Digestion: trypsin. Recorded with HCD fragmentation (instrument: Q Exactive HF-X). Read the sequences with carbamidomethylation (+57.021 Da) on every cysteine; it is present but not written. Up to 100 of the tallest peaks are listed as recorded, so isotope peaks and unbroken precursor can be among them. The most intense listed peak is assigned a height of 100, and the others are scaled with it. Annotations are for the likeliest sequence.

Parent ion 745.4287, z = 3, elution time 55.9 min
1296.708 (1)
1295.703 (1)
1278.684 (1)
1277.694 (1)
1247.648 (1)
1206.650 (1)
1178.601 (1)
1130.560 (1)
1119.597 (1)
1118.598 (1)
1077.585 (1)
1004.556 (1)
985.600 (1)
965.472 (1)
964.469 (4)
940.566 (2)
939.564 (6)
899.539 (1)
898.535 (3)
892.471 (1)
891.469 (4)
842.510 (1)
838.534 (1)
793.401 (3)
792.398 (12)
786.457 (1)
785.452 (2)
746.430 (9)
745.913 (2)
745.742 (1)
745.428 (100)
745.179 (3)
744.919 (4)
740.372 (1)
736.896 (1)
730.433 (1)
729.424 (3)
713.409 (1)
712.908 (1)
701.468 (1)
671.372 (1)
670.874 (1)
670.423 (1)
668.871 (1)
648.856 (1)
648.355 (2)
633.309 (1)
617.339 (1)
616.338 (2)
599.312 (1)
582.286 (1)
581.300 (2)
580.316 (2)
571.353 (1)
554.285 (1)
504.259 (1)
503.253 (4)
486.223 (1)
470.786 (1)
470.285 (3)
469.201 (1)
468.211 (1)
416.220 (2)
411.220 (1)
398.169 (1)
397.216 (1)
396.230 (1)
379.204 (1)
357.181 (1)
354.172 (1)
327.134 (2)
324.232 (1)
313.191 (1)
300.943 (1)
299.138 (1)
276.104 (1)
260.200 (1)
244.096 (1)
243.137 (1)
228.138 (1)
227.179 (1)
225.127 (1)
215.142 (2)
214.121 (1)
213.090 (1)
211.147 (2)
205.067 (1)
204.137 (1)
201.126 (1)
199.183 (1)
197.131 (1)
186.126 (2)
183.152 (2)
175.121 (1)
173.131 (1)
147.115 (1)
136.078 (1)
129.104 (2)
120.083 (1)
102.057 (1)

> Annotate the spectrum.
y1 +K (147.115); y2 +G (204.137); y4 +PD (416.220); y5 +S (503.253); y6 +I (616.338); y7 +L (729.424); y8 +I (842.510); y9 +P (939.564); y9^2 (470.285); y13^2 (668.871); b5 (571.353); b6 +V (670.423); b7 +D (785.452); b8 +L (898.535); b12 (1295.703); b12^2 (648.355); y1-18 (129.104); y2-18 (186.126); y5-17 (486.223); y6-17 (599.312); b2-17 (211.147); b11-18 (1206.650); b12-18 (1277.694); p^3 (745.428); int PIL (324.232); int PDN (327.134); int NAPI (396.230); imm E (102.057); y9^2 M+1 (470.786); y5 M+1 (504.259); y6 M+1 (617.339); b12^2 M+1 (648.856); y7 M+1 (730.433); b7 M+1 (786.457); b8 M+1 (899.539); y9 M+1 (940.566); b12 M+1 (1296.708)

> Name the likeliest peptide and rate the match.
- KVETIVDLPDNAPILISPDGK - 0.90

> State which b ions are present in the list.
b5, b6, b7, b8 and b12.

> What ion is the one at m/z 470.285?
m/z 470.285 is y9^2: the last 9 residues (PILISPDGK), charge 2+.

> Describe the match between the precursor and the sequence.
The theoretical m/z is 745.4141, which gives an error of +19.5 ppm.